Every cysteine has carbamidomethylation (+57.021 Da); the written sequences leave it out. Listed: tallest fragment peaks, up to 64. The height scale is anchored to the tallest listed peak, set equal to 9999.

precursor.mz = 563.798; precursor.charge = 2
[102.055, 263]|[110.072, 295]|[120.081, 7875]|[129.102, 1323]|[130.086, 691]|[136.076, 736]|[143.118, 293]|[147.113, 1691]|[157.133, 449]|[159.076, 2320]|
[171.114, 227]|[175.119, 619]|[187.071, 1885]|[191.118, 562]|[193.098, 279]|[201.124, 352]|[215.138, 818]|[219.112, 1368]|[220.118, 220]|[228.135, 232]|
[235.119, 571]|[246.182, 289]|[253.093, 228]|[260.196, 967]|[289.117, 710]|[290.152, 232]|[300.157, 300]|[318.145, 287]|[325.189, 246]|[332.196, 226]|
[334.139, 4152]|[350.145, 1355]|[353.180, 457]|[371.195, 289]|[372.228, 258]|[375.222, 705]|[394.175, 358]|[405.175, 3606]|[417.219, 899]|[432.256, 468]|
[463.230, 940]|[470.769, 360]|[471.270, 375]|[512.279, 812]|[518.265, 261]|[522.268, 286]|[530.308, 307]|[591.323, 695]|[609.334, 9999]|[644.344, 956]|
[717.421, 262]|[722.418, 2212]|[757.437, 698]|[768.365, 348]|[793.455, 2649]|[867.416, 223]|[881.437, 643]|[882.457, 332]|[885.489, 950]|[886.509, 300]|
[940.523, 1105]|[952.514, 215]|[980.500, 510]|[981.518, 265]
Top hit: DAFAIPHDLK
Chance of being right: 99%
Modified residues: none
Cleavages seen: 8 of 9
Measured neutral mass: 1125.581 Da
Stretches of unproven order: D1-A2
Ions assigned: {"y1": 147.113, "y2": 260.196, "y3": 375.222, "y4": 512.279, "y5": 609.334, "y6": 722.418, "y7": 793.455, "y8": 940.523, "y8^2+": 470.769, "b2": 187.071, "b3": 334.139, "b4": 405.175, "b5": 518.265, "y1-H2O": 129.102, "y1-NH3": 130.086, "y5-H2O": 591.323, "a2": 159.076, "int AF-CO": 191.118, "int AF": 219.112, "int PH": 235.119, "int HD": 253.093, "int FAI": 332.196, "int PHD": 350.145, "int IPHD": 463.230, "Imm-H": 110.072, "Imm-F": 120.081, "y8^2+ M+1": 471.270}
Further peaks fit a co-eluting peptide: ELGALNIGGAGR (2+, m/z 564.31): y1 175.119, b3 300.157, b4 371.195, y5 417.219, y7 644.344, y10 885.489

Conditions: The sample was digested using trypsin. Fragmentation by HCD; spectra measured on Orbitrap Exploris 480.